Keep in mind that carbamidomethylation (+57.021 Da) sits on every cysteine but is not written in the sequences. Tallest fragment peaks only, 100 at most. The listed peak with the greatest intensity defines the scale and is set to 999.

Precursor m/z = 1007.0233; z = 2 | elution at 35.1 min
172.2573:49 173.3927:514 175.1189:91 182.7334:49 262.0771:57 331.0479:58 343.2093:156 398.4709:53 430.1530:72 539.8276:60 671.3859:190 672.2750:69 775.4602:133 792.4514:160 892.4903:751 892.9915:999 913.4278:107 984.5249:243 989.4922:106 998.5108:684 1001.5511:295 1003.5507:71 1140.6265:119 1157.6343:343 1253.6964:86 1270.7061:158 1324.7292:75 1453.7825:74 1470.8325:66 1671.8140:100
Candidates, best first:
* NDAELEALGVPEYLRPAR (prob. 0.99)
Formula: C88H141N25O29
Calculated monoisotopic mass: 2012.0327 Da
Precursor error: -0.3 ppm
Explained intensity: 80%
Cleavages seen: 10 of 17
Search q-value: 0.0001
Species: Ferrimicrobium acidiphilum
Precursor neutral mass: 2012.032 Da
Identified fragments: y1 at 175.1189; y3 at 343.2093; y6 at 775.4602; y8 at 1001.5511; y10 at 1157.6343; y11 at 1270.7061; y12(2+) at 671.3859; y14(2+) at 792.4514; y16(2+) at 892.4903; b4 at 430.1530; b6 at 672.2750; b9 at 913.4278; y8-NH3 at 984.5249; y10-NH3 at 1140.6265; y11-NH3 at 1253.6964; y12-NH3 at 1324.7292; y13-NH3 at 1453.7825; precursor-NH3(2+) at 998.5108; y16(2+)+i at 892.9915

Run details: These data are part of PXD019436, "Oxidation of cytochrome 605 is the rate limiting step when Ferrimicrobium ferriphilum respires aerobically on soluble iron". Sample from Ferrimicrobium acidiphilum DSM 19497. Sample conditions: run type: fraction series; strain: DSM 19497; material: cells; fraction: basic reverse phase fraction 10. The protease here was trypsin. Instrument: Orbitrap Fusion, HCD.